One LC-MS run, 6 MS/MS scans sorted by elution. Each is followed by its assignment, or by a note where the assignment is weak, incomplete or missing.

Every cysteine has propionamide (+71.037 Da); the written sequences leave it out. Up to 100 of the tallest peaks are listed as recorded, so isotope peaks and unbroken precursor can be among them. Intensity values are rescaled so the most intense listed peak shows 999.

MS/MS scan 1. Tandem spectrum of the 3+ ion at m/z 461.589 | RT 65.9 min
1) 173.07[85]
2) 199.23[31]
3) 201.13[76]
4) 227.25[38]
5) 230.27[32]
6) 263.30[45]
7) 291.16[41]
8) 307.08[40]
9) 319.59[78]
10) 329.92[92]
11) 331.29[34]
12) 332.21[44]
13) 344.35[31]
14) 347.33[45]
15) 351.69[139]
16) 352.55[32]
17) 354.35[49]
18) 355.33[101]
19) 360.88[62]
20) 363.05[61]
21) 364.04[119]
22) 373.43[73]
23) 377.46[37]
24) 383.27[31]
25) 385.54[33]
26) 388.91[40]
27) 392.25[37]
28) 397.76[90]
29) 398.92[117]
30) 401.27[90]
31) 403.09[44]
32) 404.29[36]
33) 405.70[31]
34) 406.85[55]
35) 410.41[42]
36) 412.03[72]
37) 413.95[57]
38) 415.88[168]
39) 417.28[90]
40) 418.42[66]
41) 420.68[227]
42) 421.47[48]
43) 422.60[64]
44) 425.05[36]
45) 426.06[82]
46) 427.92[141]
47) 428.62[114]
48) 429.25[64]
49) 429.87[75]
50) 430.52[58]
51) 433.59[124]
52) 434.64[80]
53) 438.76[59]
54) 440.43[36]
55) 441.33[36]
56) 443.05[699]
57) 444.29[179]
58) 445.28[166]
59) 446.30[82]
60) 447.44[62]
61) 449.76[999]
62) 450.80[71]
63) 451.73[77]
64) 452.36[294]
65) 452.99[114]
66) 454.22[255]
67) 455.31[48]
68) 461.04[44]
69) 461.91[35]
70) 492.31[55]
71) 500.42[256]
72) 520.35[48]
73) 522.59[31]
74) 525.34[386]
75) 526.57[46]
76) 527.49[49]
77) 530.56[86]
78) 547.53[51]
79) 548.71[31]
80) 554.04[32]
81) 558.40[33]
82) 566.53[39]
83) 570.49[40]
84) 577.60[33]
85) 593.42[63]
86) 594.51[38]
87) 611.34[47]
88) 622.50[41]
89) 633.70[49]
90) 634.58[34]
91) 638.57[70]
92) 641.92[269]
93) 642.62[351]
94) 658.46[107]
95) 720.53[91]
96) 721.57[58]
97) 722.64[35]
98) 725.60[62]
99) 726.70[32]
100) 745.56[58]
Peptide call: TKLDLSSLAYSGK [very likely, 95%]
Fragment annotation: y5 (525.34), y4 (454.22), b6 (658.46), b6++ (329.92), y4 isotope (455.31), y3 (291.16), b2 (230.27)

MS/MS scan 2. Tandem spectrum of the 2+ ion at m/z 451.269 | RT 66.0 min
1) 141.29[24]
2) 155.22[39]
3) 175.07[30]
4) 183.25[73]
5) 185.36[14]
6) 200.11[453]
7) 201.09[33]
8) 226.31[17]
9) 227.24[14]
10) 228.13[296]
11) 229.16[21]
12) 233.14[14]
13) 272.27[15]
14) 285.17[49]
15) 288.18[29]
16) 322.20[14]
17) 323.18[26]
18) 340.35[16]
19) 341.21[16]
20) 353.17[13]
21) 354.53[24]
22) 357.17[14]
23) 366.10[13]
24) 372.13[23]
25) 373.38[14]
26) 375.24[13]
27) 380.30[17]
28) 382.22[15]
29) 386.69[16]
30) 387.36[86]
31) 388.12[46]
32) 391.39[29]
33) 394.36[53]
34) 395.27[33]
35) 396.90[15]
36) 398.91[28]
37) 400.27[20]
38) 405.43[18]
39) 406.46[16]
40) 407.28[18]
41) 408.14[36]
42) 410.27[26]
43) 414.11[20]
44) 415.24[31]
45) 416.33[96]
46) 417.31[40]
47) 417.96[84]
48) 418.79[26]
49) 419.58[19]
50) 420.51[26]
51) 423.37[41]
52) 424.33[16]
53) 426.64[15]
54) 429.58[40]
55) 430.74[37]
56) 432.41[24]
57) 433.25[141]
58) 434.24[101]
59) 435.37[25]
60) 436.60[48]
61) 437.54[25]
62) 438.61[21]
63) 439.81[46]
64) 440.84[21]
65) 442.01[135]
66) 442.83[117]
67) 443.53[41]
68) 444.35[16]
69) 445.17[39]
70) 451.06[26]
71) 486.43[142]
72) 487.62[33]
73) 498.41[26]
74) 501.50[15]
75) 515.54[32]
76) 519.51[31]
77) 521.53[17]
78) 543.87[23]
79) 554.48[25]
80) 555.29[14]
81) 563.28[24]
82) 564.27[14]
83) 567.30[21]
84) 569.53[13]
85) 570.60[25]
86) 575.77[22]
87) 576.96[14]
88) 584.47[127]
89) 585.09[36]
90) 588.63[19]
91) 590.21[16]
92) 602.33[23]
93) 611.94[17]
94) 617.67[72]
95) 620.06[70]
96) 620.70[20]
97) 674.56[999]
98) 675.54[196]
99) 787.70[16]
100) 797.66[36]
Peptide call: CIVQVIR [likely, 65%]; CIQVVIR [long shot, 10%]
Fragment annotation (best match): y3 (387.36), y1 (175.07)

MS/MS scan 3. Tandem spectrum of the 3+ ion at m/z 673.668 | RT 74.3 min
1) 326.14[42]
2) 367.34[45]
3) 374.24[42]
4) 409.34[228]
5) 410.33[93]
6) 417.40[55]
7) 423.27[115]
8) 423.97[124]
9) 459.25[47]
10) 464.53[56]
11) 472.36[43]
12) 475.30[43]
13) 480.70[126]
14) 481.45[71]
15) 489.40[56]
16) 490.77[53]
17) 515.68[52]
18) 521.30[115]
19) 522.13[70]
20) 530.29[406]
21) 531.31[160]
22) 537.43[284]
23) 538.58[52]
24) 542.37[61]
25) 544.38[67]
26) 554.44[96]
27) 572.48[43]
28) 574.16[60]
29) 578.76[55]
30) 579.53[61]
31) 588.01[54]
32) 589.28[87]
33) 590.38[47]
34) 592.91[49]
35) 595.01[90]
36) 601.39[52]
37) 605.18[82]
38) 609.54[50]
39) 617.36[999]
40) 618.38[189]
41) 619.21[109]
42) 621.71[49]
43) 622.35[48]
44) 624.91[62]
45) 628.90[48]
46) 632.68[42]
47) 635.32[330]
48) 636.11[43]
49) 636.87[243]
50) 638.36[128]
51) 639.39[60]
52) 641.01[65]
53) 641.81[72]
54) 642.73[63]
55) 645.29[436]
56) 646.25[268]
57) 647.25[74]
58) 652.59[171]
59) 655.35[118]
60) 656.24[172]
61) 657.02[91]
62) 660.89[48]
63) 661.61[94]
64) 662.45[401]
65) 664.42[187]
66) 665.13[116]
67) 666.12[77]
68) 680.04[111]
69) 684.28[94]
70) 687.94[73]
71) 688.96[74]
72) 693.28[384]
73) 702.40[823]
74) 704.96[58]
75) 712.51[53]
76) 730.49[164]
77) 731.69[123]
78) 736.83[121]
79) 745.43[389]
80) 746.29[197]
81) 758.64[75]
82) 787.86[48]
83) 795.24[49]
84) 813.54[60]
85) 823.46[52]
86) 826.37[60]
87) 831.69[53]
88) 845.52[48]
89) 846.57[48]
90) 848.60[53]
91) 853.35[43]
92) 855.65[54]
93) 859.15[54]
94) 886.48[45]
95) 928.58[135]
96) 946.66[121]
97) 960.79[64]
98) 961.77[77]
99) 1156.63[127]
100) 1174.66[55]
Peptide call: RM(ox)LAM(ox)PIDLDTLSPEER [near certain, 99%]
Fragment annotation: y5 (617.36), b11++ (645.29), y4 (530.29), b13++ (745.43), y12++ (693.28), b5 (635.32), b9++ (537.43), y5 isotope (618.38), y6 (730.49), y4 isotope (531.31), b8++ (480.70), y8 (946.66), b7++ (423.27), b10++ (595.01), b3 (417.40), y10 (1174.66), y10++ (588.01), b7 (845.52)

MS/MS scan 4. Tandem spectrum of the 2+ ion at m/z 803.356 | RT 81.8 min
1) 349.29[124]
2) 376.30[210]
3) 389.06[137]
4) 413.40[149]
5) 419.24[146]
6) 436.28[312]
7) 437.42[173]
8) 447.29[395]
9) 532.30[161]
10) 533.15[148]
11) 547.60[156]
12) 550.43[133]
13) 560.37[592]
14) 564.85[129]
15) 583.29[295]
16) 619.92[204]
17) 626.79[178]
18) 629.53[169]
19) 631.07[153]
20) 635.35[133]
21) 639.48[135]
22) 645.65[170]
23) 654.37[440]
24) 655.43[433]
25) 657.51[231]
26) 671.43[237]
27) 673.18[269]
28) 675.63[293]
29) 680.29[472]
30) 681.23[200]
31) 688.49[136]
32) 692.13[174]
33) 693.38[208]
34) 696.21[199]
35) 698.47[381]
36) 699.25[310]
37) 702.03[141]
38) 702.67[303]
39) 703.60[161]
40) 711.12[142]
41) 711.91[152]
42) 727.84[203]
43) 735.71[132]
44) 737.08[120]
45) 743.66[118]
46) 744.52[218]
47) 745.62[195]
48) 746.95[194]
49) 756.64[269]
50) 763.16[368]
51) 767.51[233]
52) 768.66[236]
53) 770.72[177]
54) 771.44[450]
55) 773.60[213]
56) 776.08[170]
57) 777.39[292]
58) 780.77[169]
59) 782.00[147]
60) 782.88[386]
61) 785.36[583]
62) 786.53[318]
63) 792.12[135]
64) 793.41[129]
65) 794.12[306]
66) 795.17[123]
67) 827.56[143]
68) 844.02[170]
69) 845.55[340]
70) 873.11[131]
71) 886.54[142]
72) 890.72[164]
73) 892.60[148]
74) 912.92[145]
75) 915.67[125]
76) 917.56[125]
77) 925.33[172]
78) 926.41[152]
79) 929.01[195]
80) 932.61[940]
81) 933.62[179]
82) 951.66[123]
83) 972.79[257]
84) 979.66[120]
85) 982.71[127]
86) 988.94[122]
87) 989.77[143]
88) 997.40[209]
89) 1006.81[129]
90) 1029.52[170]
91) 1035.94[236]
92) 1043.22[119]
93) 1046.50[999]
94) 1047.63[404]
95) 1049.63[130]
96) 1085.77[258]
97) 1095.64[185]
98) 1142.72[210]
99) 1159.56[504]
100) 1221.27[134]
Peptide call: IADFLNSFDM(ox)SCR [near certain, 99%]
Fragment annotation: y8 (1046.50), y7 (932.61), b5 (560.37), y9 (1159.56), y8 isotope (1047.63), b4 (447.29), y5 (698.47), y6 (845.55), y3 (436.28), prec-H2O++ (794.12), y4 (583.29), y7 isotope (933.62), y3-NH3 or a4 (419.24), y2 (349.29)

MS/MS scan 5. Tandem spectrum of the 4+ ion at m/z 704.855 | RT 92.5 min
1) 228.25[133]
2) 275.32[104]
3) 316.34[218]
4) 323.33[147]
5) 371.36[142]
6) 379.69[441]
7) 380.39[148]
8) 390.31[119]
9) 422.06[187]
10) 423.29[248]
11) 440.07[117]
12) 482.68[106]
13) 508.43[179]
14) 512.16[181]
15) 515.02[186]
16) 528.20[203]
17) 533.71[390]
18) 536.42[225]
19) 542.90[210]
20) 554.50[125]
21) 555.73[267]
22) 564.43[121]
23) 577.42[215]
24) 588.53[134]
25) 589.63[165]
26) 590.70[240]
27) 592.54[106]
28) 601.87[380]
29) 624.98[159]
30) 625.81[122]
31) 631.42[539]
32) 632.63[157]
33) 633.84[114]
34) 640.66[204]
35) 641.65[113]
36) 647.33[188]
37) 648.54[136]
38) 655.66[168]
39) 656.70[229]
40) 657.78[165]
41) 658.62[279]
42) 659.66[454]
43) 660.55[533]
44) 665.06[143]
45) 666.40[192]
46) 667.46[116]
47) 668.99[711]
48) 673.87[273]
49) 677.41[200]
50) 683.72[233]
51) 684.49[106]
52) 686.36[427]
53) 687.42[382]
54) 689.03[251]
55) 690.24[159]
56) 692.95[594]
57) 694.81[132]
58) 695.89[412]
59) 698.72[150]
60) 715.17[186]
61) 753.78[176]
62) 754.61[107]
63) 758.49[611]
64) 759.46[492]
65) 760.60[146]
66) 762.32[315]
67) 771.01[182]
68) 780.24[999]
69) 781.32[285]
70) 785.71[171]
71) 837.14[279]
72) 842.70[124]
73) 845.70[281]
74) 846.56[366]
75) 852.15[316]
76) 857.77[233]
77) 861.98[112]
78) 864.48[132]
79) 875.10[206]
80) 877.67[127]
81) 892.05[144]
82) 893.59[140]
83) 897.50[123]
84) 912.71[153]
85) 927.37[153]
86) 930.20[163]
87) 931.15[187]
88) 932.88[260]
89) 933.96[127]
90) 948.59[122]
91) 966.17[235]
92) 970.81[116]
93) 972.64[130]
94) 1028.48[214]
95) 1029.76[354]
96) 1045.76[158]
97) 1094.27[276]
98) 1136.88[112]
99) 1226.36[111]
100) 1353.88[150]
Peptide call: NIADLMTQAGVEELESENKIPATQKS [very likely, 90%]
Fragment annotation: y6 (631.42), y19++ (1029.76), y15++ (852.15), y17++ (930.20), b2 (228.25)

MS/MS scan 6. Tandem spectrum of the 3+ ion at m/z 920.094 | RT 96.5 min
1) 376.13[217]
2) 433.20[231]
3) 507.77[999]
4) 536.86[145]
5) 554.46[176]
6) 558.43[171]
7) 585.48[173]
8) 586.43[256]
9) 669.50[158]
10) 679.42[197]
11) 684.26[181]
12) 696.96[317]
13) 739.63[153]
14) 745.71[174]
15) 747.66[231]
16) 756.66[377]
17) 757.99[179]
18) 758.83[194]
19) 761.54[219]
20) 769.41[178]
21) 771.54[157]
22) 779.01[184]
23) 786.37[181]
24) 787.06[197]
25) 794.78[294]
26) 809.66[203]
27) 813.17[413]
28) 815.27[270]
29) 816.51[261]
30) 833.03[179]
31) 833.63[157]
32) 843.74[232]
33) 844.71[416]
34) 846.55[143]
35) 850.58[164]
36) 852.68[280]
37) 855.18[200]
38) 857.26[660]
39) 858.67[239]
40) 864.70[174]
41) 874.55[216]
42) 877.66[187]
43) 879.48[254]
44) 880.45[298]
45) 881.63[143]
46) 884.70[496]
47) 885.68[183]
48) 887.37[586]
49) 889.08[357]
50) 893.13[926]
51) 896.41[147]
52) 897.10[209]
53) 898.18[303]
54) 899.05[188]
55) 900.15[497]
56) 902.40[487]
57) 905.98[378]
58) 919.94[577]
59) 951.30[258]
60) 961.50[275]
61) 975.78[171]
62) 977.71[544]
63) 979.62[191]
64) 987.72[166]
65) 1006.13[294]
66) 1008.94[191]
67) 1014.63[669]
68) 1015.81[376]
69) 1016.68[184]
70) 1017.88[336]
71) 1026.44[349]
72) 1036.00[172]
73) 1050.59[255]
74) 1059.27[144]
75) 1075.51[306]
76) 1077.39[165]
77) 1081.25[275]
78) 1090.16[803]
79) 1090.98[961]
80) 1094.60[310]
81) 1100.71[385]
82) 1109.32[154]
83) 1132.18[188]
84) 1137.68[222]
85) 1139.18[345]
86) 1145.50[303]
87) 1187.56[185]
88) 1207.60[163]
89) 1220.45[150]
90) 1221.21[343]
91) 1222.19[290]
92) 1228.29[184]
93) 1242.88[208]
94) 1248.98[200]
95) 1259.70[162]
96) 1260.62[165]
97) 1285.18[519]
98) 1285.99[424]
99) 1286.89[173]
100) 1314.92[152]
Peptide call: (ac)-M(ox)EGGFGSDFGGSGSGKLDPGLIMEQVK [near certain, 99%]
Fragment annotation: y22++ (1090.16), y9 (1014.63), y26+++ (857.26), y18++ (887.37), y26++ (1285.18), y9 isotope (1015.81), y20++ (1017.88), b17++ (815.27), y17++ (858.67), b4 (433.20), b3 (376.13), b16++ (758.83), b12 (1187.56), y15++ (786.37), y14++ (757.99)

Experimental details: Taxonomy: Homo sapiens. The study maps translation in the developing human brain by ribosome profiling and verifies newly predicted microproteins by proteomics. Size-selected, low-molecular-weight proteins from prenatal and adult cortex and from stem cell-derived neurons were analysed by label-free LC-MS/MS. Recorded for this sample: material: neurons. Proteins were subjected to digestion with trypsin. These are CID spectra acquired on LTQ Orbitrap Velos. Expect fragment mass errors of up to 0.5 m/z.